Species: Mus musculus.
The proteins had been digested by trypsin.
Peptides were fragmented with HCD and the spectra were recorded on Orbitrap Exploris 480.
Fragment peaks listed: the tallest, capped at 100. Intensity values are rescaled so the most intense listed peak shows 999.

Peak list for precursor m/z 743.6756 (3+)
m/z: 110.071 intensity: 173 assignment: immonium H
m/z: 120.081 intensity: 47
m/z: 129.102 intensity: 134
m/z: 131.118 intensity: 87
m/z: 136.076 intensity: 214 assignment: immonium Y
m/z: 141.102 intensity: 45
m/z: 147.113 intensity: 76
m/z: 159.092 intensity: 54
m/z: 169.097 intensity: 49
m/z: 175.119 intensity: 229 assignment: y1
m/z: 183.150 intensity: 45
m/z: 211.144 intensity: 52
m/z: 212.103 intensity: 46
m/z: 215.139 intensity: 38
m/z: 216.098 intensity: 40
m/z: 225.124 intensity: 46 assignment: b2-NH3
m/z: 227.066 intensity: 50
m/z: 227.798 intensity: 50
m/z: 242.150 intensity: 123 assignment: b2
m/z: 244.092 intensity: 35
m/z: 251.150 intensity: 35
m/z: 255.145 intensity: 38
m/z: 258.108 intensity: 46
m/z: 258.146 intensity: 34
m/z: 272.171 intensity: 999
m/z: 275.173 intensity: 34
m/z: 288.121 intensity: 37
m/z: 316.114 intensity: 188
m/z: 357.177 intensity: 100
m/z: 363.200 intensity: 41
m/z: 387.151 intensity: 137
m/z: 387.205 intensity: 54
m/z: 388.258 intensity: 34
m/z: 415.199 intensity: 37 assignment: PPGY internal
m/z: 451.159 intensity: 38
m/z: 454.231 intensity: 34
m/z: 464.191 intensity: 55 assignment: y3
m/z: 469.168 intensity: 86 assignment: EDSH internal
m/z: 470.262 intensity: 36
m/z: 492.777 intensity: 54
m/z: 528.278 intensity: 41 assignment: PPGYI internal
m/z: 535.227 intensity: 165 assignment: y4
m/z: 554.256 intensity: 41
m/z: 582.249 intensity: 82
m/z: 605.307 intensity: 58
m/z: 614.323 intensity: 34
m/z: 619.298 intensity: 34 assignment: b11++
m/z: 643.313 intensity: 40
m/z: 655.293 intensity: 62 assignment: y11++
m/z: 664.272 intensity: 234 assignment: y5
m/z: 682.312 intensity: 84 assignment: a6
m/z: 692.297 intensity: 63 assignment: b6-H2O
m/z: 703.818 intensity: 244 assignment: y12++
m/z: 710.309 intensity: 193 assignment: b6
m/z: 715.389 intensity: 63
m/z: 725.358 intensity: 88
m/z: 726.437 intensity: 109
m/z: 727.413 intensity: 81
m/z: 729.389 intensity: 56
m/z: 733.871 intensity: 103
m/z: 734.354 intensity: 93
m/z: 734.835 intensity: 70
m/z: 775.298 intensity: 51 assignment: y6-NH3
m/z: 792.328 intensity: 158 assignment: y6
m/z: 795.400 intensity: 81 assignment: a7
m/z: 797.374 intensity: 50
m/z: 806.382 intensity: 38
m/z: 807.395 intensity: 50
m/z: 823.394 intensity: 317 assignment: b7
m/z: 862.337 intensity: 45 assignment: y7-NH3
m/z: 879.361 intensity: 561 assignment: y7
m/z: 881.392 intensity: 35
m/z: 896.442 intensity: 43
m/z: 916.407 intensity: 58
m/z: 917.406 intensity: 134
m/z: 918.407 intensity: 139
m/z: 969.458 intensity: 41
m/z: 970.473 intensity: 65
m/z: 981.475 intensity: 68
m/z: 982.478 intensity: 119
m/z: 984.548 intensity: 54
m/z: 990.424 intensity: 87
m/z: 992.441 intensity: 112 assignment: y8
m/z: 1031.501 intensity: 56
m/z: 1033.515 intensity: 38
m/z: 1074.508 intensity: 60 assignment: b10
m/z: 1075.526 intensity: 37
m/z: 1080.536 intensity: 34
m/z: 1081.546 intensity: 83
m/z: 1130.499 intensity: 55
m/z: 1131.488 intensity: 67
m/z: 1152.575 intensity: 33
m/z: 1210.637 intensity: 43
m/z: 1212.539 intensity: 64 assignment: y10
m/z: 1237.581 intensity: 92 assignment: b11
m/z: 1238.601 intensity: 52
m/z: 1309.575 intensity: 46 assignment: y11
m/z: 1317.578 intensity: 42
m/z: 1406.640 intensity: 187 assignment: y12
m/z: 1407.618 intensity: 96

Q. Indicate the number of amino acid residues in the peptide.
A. It contains 19 residues.

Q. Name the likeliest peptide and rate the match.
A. {"LQEDSHIPPGYISQEAC(cam)ER": "99%"}

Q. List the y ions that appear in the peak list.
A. y1, y3, y4, y5, y6, y7, y8, y10, y11 and y12.

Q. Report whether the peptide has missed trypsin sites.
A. None present.

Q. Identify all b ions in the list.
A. b2, b6, b7, b10 and b11.